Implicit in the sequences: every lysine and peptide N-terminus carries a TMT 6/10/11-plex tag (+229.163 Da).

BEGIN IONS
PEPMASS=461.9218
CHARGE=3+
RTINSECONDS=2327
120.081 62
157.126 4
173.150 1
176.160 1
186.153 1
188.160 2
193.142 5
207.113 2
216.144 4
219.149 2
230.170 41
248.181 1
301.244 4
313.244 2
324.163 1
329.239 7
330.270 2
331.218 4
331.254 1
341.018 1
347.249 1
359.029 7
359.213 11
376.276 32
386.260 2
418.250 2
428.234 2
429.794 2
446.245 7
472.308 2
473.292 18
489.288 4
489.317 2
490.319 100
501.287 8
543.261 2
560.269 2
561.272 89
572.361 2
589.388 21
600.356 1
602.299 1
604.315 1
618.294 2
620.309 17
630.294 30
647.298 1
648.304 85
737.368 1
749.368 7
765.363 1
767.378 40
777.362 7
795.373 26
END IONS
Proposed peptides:
1. ESDSFVNK (secure)
Mods: only the fixed ones | Monoisotopic mass: 1382.7447 Da | Cleavages seen: 7 of 7 | Species: Drosophila melanogaster | Neutral mass: 1382.744 Da | Order taken from the database: none
Peak assignments: y2 = 490.319, b3 = 561.272, b4 = 648.304, imm. F = 120.081, whole tag = 230.170, a5 = 767.378, y1 = 376.276, b4-H2O = 630.294, b5 = 795.373, y3 = 589.388, y2-NH3 = 473.292, a4 = 620.309, b1 = 359.213, b2 = 446.245, b5-H2O = 777.362, a1 = 331.218, y3-NH3 = 572.361, y2-H2O = 472.308, b2-H2O = 428.234, b3-H2O = 543.261, a2 = 418.250

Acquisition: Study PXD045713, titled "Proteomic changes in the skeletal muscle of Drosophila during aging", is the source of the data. Sampled organism(s): Drosophila melanogaster. The sample: run type: fraction series; strain: w1118; material: thorax (skeletal muscle), male; mixed conditions: age 1 week and 8 weeks; fraction: 8. Protease: trypsin. Recorded with HCD fragmentation (instrument: Orbitrap Fusion).